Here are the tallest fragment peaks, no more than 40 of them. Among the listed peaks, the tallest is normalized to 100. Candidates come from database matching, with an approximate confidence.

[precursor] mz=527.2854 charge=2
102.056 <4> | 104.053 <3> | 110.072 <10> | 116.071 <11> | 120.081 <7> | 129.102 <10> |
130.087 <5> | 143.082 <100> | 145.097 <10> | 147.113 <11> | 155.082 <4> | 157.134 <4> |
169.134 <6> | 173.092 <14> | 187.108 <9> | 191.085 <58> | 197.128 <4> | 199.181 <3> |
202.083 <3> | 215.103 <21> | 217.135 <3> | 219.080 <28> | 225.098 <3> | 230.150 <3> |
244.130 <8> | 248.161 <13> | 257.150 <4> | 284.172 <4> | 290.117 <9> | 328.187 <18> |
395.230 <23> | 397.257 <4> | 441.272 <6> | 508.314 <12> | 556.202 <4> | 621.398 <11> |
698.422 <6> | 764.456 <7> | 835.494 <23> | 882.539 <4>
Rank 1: SMAE(me)IIFTK
Certainty: 90%
Modifications: methylation on E4
Calculated mass: 1052.5576 Da
Backbone bonds with an ion: 7 of 8
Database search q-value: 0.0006
From protein: Cysteine desulfurase SufS (sufS, O32164)
Taxon: Bacillus subtilis
Order not fixed by the main ion series: S1-M2
Assigned peaks:
ion	m/z
y1	147.113
y2	248.161
y3	395.230
y4	508.314
y5	621.398
y6	764.456
y7	835.494
b2	219.080
b3	290.117
y1-H2O	129.102
y1-NH3	130.087
y2-H2O	230.150
a2	191.085
int. AE(me)-CO	187.108
int. AE(me)	215.103
int. E(me)I	257.150
int. AE(me)I	328.187
int. AE(me)II	441.272
immonium M	104.053
immonium F	120.081

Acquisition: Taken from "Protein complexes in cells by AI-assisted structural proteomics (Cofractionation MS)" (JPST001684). The material is from Bacillus subtilis subsp. subtilis str. 168. Protease used: trypsin. MS used: Q Exactive.